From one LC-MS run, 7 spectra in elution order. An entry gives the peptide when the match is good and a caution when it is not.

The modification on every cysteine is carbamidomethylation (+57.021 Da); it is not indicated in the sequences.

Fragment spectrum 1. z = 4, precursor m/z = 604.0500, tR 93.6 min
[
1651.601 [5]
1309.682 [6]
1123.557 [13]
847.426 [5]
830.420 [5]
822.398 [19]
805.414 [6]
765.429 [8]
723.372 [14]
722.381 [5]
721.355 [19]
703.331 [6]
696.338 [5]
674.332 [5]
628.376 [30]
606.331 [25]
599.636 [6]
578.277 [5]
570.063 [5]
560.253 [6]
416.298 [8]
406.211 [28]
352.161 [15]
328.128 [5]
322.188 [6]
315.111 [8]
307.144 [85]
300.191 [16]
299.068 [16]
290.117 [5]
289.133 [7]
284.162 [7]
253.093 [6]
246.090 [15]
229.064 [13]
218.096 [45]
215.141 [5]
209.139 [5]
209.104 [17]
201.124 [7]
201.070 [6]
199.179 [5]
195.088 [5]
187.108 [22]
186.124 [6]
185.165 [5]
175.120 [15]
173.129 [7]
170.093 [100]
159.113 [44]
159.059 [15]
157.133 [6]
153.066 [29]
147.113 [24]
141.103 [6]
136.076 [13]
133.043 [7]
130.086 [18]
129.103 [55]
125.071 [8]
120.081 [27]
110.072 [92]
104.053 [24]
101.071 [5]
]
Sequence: NMSVIAHVDHGKSTLTDSLVCK picked at isotope +1 [90%]
Modifications: only the fixed ones
Source protein: Elongation factor 2 (EEF2, P13639)
Organism: Homo sapiens
Matched peaks:
104.053 → immonium M
110.072 → immonium H
129.103 → y1-H2O
130.086 → y1-NH3
133.043 → immonium C(cam)
147.113 → y1
159.113 → internal SV-CO
173.129 → internal SL-CO
186.124 → internal GK
187.108 → internal SV
195.088 → internal HG
201.124 → internal SL
209.104 → internal AH
218.096 → a2
229.064 → b2-NH3
246.090 → b2
253.093 → internal DH
289.133 → y2-H2O
290.117 → y2-NH3
300.191 → internal SVI
307.144 → y2
315.111 → b3-H2O
322.188 → internal IAH
352.161 → internal HVD
406.211 → y3
599.636 → y16^3
606.331 → y5
703.331 → y6-H2O
721.355 → y6
723.372 → y13^2
822.398 → y7
830.420 → y15^2
1123.557 → y10

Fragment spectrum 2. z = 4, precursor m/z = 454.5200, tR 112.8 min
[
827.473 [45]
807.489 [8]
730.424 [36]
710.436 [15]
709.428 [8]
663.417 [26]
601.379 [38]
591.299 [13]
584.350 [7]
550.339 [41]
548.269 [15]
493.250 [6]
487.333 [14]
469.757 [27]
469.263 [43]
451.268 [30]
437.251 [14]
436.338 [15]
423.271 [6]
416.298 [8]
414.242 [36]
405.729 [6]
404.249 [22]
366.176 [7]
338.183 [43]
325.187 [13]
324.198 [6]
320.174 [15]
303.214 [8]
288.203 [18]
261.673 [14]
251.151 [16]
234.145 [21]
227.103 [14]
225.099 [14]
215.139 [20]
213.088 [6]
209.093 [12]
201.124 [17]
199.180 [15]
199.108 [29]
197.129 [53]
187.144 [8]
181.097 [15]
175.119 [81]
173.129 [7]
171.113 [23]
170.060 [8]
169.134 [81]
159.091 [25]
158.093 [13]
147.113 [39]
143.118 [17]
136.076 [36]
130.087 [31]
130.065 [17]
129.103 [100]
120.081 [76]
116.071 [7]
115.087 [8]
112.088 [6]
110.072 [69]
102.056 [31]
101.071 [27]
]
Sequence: ISHLVLPVQPENALKR picked at isotope +1 [80%]; else ISHLVLPVQ(+0.98)PENALKR [10%]
Source protein: Torsin-1A-interacting protein 1 (TOR1AIP1, Q5JTV8)
Organism: Homo sapiens
Matched peaks under the best match:
101.071 → immonium Q
102.056 → immonium E
110.072 → immonium H
112.088 → immonium R-NH3
158.093 → y1-NH3
169.134 → internal PV-CO
173.129 → a2
175.119 → y1
197.129 → internal PV
199.108 → internal PE-CO
201.124 → b2
209.093 → internal PE-H2O
225.099 → internal SH
227.103 → internal PE
251.151 → internal HL
303.214 → y2
320.174 → b3-H2O
325.187 → internal PVQ
338.183 → b3
405.729 → y7-NH3^2
414.242 → y7^2
416.298 → y3
423.271 → a4
437.251 → internal SHLV
451.268 → b4
469.263 → y8-H2O^2
469.757 → y8-NH3^2
487.333 → y4
550.339 → b5
584.350 → y5-NH3
601.379 → y5
663.417 → b6
730.424 → y6
807.489 → y14^2
827.473 → y7

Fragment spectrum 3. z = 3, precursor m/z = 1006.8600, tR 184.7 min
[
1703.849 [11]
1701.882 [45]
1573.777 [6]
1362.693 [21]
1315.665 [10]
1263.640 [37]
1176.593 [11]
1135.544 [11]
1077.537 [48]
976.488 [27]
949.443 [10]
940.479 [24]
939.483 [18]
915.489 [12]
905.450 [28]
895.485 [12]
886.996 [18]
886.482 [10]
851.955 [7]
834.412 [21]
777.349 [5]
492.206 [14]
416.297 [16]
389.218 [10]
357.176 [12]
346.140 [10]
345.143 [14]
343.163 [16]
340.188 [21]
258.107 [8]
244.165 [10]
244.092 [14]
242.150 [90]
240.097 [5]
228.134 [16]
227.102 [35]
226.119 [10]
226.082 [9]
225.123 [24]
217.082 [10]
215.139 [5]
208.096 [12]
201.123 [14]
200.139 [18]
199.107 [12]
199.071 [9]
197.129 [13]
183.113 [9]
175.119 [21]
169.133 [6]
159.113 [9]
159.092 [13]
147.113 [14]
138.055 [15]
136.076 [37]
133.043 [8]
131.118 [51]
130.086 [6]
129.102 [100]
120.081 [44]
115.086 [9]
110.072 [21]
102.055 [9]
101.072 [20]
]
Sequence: LQFSEQVENIKPEIVSVTAACEELRK picked at isotope +1 [85%]
Modifications: only the fixed ones
Source protein: Protein diaphanous homolog 1 (DIAPH1, O60610)
Organism: Homo sapiens
Matched peaks:
101.072 → immonium Q
102.055 → immonium E
120.081 → immonium F
129.102 → y1-H2O
130.086 → y1-NH3
133.043 → immonium C(cam)
147.113 → y1
200.139 → y3-NH3^2
225.123 → b2-NH3
242.150 → b2
340.188 → internal PEI
343.163 → internal VEN
357.176 → internal EQV
389.218 → b3
416.297 → y3
492.206 → internal QFSE
834.412 → y6
905.450 → y7
915.489 → y16^2
976.488 → y8
1077.537 → y9
1176.593 → y10
1263.640 → y11
1362.693 → y12
1701.882 → y15

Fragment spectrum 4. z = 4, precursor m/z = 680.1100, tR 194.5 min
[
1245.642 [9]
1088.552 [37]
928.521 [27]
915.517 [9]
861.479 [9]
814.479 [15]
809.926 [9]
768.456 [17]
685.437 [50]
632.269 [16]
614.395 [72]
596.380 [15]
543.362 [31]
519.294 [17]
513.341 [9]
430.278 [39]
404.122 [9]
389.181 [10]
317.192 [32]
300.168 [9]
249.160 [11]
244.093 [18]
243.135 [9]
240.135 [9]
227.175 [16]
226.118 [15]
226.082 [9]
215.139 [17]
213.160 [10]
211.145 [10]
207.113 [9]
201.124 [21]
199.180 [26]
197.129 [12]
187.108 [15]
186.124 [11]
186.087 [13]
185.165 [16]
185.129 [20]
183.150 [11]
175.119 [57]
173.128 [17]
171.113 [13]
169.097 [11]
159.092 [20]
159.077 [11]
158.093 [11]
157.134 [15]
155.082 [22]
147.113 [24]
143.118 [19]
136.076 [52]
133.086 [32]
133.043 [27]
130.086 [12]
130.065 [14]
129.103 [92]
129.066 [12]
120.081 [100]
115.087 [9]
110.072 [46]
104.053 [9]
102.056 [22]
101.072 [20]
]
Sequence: KLASLTPGFSGADVANVCNEAALIAAR picked at isotope +1 [90%]
Modifications: only the fixed ones
Source protein: Mitochondrial inner membrane m-AAA protease component AFG3L2 (AFG3L2, Q9Y4W6)
Organism: Homo sapiens
Matched peaks:
102.056 → immonium E
120.081 → immonium F
133.043 → immonium C(cam)
158.093 → y1-NH3
175.119 → y1
244.093 → internal GAD
300.168 → y3-NH3
317.192 → y3
389.181 → internal PGFS
404.122 → internal CNE
430.278 → y4
513.341 → b5
543.362 → y5
596.380 → b6-H2O
614.395 → b6
685.437 → y7
768.456 → b8
814.479 → y8
928.521 → y9
1088.552 → y10
1245.642 → b13

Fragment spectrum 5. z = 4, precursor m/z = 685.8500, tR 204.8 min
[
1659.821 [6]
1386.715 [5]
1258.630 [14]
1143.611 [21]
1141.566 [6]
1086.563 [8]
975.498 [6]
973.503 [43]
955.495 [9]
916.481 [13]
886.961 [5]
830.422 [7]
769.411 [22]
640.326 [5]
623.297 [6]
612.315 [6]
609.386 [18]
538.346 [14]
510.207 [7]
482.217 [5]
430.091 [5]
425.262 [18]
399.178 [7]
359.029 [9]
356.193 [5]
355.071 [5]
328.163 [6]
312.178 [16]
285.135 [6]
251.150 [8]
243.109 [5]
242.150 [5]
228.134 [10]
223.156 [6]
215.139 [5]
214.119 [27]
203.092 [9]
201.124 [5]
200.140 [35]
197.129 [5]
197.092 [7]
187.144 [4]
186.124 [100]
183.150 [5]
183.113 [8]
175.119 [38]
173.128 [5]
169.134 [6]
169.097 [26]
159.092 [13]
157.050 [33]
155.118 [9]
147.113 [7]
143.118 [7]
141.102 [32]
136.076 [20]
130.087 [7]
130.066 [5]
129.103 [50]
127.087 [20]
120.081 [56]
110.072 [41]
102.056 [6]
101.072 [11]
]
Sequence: NVNIQN(+0.98)FHISWKDGLGFCALIHR [55%]; else NVNIQ(+0.98)NFHISWKDGLGFCALIHR [40%]
Source protein: Alpha-actinin-1 (ACTN1, P12814)
Organism: Homo sapiens
Matched peaks under the best match:
101.072 → immonium Q
110.072 → immonium H
120.081 → immonium F
159.092 → immonium W
173.128 → internal IS-CO
175.119 → y1
183.113 → internal IS-H2O
186.124 → a2
197.092 → b2-NH3
200.140 → internal NI-CO
201.124 → internal IS
214.119 → b2
223.156 → internal HI-CO
228.134 → internal NI
242.150 → internal IQ
251.150 → internal HI
285.135 → internal FH
312.178 → y2
328.163 → b3
356.193 → internal NIQ
425.262 → y3
538.346 → y4
609.386 → y5
769.411 → y6
830.422 → y14^2
886.961 → y15^2
916.481 → y7
955.495 → y16^2
973.503 → y8
1086.563 → y18^2
1141.566 → y19-H2O^2
1143.611 → y10
1258.630 → y11
1386.715 → y12
1659.821 → y14

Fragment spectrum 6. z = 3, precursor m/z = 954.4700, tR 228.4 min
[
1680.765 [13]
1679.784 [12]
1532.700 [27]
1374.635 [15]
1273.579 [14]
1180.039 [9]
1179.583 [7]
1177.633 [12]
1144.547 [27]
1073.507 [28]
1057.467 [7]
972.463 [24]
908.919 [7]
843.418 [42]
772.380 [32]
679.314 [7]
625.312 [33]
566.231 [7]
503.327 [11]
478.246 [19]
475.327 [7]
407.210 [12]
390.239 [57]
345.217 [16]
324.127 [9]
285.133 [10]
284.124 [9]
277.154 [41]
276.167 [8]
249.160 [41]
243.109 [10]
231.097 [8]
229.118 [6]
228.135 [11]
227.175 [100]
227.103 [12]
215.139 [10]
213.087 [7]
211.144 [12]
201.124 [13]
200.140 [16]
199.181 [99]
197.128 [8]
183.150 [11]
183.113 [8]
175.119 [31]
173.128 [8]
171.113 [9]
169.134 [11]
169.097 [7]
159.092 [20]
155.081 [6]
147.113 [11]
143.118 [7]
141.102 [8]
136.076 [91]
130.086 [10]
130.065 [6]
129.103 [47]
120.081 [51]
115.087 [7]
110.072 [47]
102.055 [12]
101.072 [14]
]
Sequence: ILYLLNQGEHFGTTEATEAFFAMTR picked at isotope +1 [40%]; else ILYLLN(+0.98)QGEHFGTTEATEAFFAMTR [30%]; else ILYLLNQ(+0.98)GEHFGTTEATEAFFAMTR [15%]
Source protein: Coatomer subunit gamma-2 (COPG2, Q9UBF2)
Organism: Homo sapiens
Matched peaks under the best match:
101.072 → immonium Q
102.055 → immonium E
110.072 → immonium H
120.081 → immonium F
136.076 → immonium Y
175.119 → y1
199.181 → a2
200.140 → internal LN-CO
213.087 → internal TE-H2O
227.175 → b2
228.135 → internal LN
231.097 → internal TE
243.109 → internal NQ
249.160 → internal LY-CO
276.167 → y2
277.154 → internal LY
285.133 → internal HF
390.239 → b3
407.210 → y3
475.327 → a4
478.246 → y4
503.327 → b4
625.312 → y5
679.314 → y12-NH3^2
772.380 → y6
843.418 → y7
908.919 → y16^2
972.463 → y8
1057.467 → y19-NH3^2
1073.507 → y9
1144.547 → y10
1273.579 → y11
1374.635 → y12
1532.700 → y14
1679.784 → y15

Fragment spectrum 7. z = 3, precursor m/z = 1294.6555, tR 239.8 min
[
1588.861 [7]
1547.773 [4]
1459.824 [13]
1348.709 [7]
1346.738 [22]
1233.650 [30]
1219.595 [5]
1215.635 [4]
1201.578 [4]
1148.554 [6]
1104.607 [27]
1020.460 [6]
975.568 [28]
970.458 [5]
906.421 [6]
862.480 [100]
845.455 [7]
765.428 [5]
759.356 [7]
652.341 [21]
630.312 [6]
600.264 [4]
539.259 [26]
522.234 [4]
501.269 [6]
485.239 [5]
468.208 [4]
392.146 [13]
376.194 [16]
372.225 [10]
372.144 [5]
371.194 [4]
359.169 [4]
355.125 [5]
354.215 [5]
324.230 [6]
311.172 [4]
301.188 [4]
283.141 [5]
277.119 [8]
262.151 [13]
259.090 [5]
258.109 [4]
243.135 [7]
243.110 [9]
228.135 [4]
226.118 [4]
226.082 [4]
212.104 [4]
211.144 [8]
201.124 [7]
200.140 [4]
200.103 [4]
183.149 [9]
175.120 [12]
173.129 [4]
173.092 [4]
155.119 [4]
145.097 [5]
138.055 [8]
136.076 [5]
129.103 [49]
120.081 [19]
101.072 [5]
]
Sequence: TAKAEEEFNKAQTVFEDLNQELLEELPILYNSR [99%]
Modifications: none
Precursor mass error: +2.0 ppm
Source protein: Bridging integrator 2 (BIN2, Q9UBW5)
Organism: Homo sapiens
Matched peaks:
101.072 → immonium Q
120.081 → immonium F
136.076 → immonium Y
145.097 → a2
173.092 → b2
173.129 → internal TV-CO
175.120 → y1
183.149 → internal LP-CO
200.103 → internal AQ
200.140 → internal AK
201.124 → internal TV
211.144 → internal LP
228.135 → internal LN
243.110 → internal NQ
243.135 → internal EL
258.109 → internal QE
262.151 → y2
277.119 → internal EF
301.188 → b3
324.230 → internal LPI
354.215 → b4-H2O
359.169 → y3-NH3
371.194 → internal QEL
372.225 → b4
376.194 → y3
392.146 → internal FED
485.239 → internal LNQE
501.269 → b5
522.234 → y4-NH3
539.259 → y4
630.312 → b6
652.341 → y5
759.356 → b7
765.428 → y6
845.455 → y7-NH3
862.480 → y7
906.421 → b8
975.568 → y8
1020.460 → b9
1104.607 → y9
1148.554 → b10
1201.578 → b11-H2O
1215.635 → y10-H2O
1219.595 → b11
1233.650 → y10
1346.738 → y11
1459.824 → y12
1547.773 → b14
1588.861 → y13

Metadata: Organism: Homo sapiens. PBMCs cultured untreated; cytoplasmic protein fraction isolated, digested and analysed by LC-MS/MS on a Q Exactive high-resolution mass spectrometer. Sample conditions: material: peripheral blood mononuclear cells; treatment: untreated control; extract: cytoplasmic proteins; method: LC-MS/MS, Q Exactive. Protein digestion was performed with trypsin. Which fragmentation method? HCD.